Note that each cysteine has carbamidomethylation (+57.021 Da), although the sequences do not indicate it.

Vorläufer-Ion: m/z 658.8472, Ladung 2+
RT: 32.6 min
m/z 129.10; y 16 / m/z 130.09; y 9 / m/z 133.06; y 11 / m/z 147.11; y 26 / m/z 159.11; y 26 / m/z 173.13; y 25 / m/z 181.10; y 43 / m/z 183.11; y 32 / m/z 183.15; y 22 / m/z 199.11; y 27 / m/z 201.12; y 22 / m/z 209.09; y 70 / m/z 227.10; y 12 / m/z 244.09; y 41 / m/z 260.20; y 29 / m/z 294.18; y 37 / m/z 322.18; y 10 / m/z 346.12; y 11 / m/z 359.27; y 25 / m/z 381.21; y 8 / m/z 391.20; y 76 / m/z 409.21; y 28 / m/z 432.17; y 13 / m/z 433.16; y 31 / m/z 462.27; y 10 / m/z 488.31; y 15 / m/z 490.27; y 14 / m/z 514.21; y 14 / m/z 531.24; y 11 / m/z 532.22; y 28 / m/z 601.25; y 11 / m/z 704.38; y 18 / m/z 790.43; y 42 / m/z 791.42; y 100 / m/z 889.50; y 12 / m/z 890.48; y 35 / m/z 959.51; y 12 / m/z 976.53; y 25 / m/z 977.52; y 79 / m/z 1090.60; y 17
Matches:
#1 EPISVSSEQ(deam)VLK 0.99
Elemental formula: C57H97N13O22
Theoretical neutral mass: 1315.6871 Da
Share of listed intensity explained: 59%
Cleavages seen: 9 of 11
From protein: Carbonic anhydrase 2 (CA2, P00918)
Position in protein: 213-224
Taxon: Homo sapiens
Measured neutral mass: 1315.680 Da
Residues whose order the peaks leave open: E1-P2, S7-E8
Peaks accounted for:
m/z 129.10; y 16; id y1-H2O / m/z 130.09; y 9; id y1-NH3 / m/z 133.06; y 11; id unassigned / m/z 147.11; y 26; id y1 / m/z 159.11; y 26; id unassigned / m/z 173.13; y 25; id int IS-CO / m/z 181.10; y 43; id unassigned / m/z 183.11; y 32; id int IS-H2O / m/z 183.15; y 22; id unassigned / m/z 199.11; y 27; id a2 / m/z 201.12; y 22; id int IS / m/z 209.09; y 70; id b2-H2O / m/z 227.10; y 12; id b2 / m/z 244.09; y 41; id unassigned / m/z 260.20; y 29; id y2 / m/z 294.18; y 37; id unassigned / m/z 322.18; y 10; id b3-H2O / m/z 346.12; y 11; id int SEQ(deam) / m/z 359.27; y 25; id y3 / m/z 381.21; y 8; id unassigned / m/z 391.20; y 76; id unassigned / m/z 409.21; y 28; id b4-H2O / m/z 432.17; y 13; id unassigned / m/z 433.16; y 31; id int SSEQ(deam) / m/z 462.27; y 10; id unassigned / m/z 488.31; y 15; id y4 / m/z 490.27; y 14; id unassigned / m/z 514.21; y 14; id unassigned / m/z 531.24; y 11; id unassigned / m/z 532.22; y 28; id unassigned / m/z 601.25; y 11; id unassigned / m/z 704.38; y 18; id y6 / m/z 790.43; y 42; id unassigned / m/z 791.42; y 100; id y7 / m/z 889.50; y 12; id unassigned / m/z 890.48; y 35; id y8 / m/z 959.51; y 12; id y9-H2O / m/z 976.53; y 25; id unassigned / m/z 977.52; y 79; id y9 / m/z 1090.60; y 17; id y10

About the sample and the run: Source organism: Homo sapiens. The sample: clinical group: histologically normal; time: adult; material: retina; extract: SDS-PAGE gel protein fractionation; method: gel fractionation, LTQ Orbitrap Velos; fraction: 23. The proteins had been digested by trypsin. Fragmentation type: HCD.